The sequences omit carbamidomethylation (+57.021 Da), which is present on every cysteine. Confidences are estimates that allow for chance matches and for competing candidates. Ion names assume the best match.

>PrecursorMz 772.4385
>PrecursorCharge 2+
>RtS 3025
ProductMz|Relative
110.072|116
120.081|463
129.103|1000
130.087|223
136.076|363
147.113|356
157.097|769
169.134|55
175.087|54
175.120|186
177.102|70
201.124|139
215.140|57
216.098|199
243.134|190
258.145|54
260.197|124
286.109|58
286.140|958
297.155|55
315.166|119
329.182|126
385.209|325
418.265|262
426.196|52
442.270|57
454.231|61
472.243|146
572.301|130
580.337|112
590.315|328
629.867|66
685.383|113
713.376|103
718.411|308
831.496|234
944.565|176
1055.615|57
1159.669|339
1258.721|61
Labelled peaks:
- y1 +K, 147.113
- y2 +L, 260.197
- y4 +AS, 418.265
- y6 +GD, 590.315
- y7 +K, 718.411
- y8 +L, 831.496
- y11 +SQL, 1159.669
- y11++, 580.337
- y12++ +V, 629.867
- b1 +[Carbamyl]-I, 157.097
- b2 +E, 286.140
- b3 +V, 385.209
- b4 +S, 472.243
- b6 +QL, 713.376
- y1-NH3, 130.087
- y6-H2O, 572.301
- y10-NH3, 1055.615
- y13-H2O++, 685.383
- b4-H2O, 454.231
- a1, 129.103
- a2, 258.145
- int(SL), 201.124
- int(SQ), 216.098
- int(VSQ-H2O), 297.155
- int(VSQ), 315.166
- int(SQL), 329.182
Likeliest peptide: [Carbamyl]-IEVSQLLKGDASLK, probability 99%
Mods: carbamylation on the N-terminus; Calculated mass: 1542.8617 Da; Precursor error: +0.5 ppm; Bond coverage: 10 of 13; From protein: Leukocyte surface antigen CD47 (CD47, Q08722); Location: 86-99; Taxon: Homo sapiens

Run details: Source species: Homo sapiens. The digest was prepared with trypsin. Frag. method: HCD.